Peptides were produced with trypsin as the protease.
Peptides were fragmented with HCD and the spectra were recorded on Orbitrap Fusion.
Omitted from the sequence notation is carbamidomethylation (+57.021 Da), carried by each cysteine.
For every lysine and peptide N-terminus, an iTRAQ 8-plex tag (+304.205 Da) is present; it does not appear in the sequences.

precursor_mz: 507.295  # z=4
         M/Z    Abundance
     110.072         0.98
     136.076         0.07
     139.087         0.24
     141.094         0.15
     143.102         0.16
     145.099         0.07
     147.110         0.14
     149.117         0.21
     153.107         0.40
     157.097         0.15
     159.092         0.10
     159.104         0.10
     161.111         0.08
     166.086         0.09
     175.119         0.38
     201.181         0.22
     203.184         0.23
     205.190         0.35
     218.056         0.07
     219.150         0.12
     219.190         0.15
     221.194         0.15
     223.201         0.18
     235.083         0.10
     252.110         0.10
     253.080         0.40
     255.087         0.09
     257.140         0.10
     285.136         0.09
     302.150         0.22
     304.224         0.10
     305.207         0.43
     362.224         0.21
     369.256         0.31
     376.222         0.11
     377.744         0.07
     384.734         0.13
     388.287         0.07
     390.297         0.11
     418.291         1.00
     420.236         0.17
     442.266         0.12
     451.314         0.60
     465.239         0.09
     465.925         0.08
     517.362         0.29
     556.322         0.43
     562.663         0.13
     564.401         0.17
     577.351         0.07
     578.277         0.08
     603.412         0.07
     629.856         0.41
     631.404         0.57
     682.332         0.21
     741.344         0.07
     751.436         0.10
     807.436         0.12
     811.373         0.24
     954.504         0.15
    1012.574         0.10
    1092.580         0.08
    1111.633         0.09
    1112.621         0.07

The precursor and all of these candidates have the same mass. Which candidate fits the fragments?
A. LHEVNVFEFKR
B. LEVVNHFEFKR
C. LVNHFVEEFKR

Final answer: C, LVNHFVEEFKR. Matched b and y ions: 4 for A, 4 for B and 13 for C.

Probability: 99%
Fragment ions: immonium H (110.072), y1 (175.119), int. NH (252.110), b4-17^2 (376.222), y3^2 (377.744), b4^2 (384.734), a1 (390.297), b1 (418.291), y7^3 (420.236), y4^2 (442.266), y8^3 (465.925), b2 (517.362), y6^2 (556.322), a3 (603.412), y7^2 (629.856), b3 (631.404), b4-17 (751.436), y5 (1012.574), y6 (1111.633)